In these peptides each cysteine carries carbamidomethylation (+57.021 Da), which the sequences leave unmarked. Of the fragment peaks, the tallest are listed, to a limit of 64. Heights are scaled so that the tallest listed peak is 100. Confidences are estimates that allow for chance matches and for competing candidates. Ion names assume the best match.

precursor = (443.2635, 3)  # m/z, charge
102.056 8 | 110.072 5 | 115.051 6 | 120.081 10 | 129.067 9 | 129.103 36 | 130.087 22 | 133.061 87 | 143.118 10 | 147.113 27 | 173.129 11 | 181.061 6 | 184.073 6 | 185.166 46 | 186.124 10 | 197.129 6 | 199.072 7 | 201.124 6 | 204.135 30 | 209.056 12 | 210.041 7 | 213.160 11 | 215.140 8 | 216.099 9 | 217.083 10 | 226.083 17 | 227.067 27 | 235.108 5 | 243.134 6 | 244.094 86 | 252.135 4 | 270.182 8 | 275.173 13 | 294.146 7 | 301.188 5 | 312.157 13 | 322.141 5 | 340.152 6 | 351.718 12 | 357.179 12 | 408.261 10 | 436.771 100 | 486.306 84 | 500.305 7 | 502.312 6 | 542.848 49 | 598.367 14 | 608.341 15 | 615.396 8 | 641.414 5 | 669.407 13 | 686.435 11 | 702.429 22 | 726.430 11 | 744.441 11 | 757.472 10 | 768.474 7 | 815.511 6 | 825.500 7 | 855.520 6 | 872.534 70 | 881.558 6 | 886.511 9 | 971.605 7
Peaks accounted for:
  129.067 int AG
  129.103 y1-18
  130.087 y1-17
  147.113 y1
  185.166 int LV-28
  186.124 y2-18
  197.129 int TL-18
  204.135 y2
  213.160 int LV
  215.140 int TL
  216.099 a2
  226.083 b2-18
  227.067 b2-17
  244.094 b2
  270.182 int LVG
  275.173 y3
  340.152 b3-17
  351.718 y7^2+
  357.179 b3
  408.261 y8^2+
  436.771 y9^2+
  486.306 y10^2+
  542.848 y11^2+
  598.367 y12-17^2+
  608.341 b6-18
  702.429 y7
  815.511 y8
  872.534 y9
  971.605 y10
Rank 1: DQLVGLGRTLAGK (prob. 99%)
Elemental formula: C57H102N18O18
Precursor error: +5.1 ppm
Explained intensity: 69%
Bond coverage: 8 of 12
From protein: Elongator complex protein 1 (ELP1, O95163)
Residues: 1043-1055
Observed mass: 1326.769 Da
Residues the ladder does not order: D1-Q2, G7-L10

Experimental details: Biological source: Homo sapiens. The sample: method: Q Exactive, LC-MS/MS. Proteins were proteolysed with trypsin. How were the ions fragmented? By HCD.